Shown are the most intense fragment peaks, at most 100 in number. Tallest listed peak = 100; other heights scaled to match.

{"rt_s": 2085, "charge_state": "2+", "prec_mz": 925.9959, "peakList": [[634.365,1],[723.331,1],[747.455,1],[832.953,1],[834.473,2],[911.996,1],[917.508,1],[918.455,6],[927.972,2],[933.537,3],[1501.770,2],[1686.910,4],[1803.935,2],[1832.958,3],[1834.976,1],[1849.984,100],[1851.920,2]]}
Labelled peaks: 918.46 is y9+; 634.37 is b6+; 747.46 is b7+ +L; 834.47 is b8+ +S; 933.54 is b9+ +V
Candidate: KGVSYVLSVPVNN(deam)TSGTK 25% / KGVSYVLSVPVN(deam)NTSGTK 20% / another sequence or form 55%
The fragments leave the site open.
Measured neutral mass: 1849.977 Da

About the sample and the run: Sample species: Chryseobacterium nematophagum. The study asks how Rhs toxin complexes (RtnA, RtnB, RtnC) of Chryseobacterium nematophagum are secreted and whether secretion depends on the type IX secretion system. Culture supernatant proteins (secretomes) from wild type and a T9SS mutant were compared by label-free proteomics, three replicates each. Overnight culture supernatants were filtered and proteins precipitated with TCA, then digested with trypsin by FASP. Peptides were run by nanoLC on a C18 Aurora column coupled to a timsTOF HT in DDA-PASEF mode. Conditions of this sample: material: culture supernatant (secreted proteins); genotype: wild type; time: overnight culture; extract: TCA precipitation. The enzyme used for digestion was trypsin. The instrument in this experiment was timsTOF HT.